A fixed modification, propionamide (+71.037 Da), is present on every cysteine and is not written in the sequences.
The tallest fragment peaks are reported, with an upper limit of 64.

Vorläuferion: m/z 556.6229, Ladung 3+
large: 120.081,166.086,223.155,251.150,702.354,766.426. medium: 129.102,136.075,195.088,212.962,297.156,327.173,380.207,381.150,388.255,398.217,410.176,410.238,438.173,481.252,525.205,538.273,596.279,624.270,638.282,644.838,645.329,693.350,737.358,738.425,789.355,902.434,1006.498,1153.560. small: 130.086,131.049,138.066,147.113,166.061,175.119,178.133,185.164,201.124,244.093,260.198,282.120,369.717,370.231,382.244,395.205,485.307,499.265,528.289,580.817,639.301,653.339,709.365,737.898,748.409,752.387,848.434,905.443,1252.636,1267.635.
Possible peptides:
  HLFTGPILSGHQDVF | 99%
Elemental formula: C78H114N20O21 | Calculated monoisotopic mass: 1666.8467 Da | Error: +0.1 ppm | Matched intensity: 70% | Bond coverage: 10 of 14 | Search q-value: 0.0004 | Source protein: Fumarylacetoacetase (FAH, A5PKH3) | Protein positions: 48-62 | Organism: Bos taurus | Specificity: one end was not made by the enzyme | Order not shown by the fragments: H1-L2, G5-P6, S9-H11
Marked peaks: imm(F) (120.081) | y1 (166.086) | internal GH (195.088) | internal LS (201.124) | a2 (223.155) | internal QD (244.093) | b2 (251.150) | internal SGH (282.120) | b6++ (327.173) | b3-H2O (380.207) | internal HQD (381.150) | internal LSGH (395.205) | b3 (398.217) | internal SGHQ (410.176) | internal GHQD (438.173) | b4-H2O (481.252) | b4 (499.265) | b5-H2O (538.273) | b11++ (580.817) | b12++ (644.838) | b6 (653.339) | b13-H2O++ (693.350) | b13++ (702.354) | y13++ (709.365) | a7 (738.425) | b7-H2O (748.409) | b7 (766.426) | y7 (789.355) | y8 (902.434) | y12-H2O (1252.636)

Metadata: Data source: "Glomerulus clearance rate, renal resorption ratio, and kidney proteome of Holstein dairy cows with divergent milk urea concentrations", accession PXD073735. The sample was prepared from Bos taurus. Sample details: strain: German Holstein; material: kidney cortex and medulla; medium: total mixed ration, 15% crude protein. Protease: trypsin. The instrument in this experiment was Q Exactive HF.